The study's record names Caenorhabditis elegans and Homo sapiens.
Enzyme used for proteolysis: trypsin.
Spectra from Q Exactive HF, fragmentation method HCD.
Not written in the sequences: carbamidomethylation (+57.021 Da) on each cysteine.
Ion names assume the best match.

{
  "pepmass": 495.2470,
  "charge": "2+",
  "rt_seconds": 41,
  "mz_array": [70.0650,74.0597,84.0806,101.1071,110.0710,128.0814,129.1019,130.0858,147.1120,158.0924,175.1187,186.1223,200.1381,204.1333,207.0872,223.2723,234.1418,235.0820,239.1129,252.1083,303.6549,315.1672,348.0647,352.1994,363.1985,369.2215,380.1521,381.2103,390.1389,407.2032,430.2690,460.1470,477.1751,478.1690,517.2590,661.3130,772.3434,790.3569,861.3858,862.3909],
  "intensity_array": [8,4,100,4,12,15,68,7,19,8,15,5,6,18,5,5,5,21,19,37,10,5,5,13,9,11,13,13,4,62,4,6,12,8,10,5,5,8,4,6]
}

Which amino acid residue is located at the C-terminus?
Residue: lysine (K).

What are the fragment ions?
147.1120 -> y1 | 204.1333 -> y2 | 517.2590 -> y5 | 661.3130 -> y7 | 790.3569 -> y8 | 861.3858 -> y9 | 200.1381 -> b2 | 129.1019 -> y1-18 | 130.0858 -> y1-17 | 186.1223 -> y2-18 | 315.1672 -> y3-18 | 772.3434 -> y8-18 | 101.1071 -> a1 | 70.0650 -> imm(P) | 84.0806 -> imm(K-17)

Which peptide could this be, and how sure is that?
KAEGSPSEGK, probability 0.99

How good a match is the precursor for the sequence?
By calculation the m/z is 495.2485, which means an error of -3.1 ppm.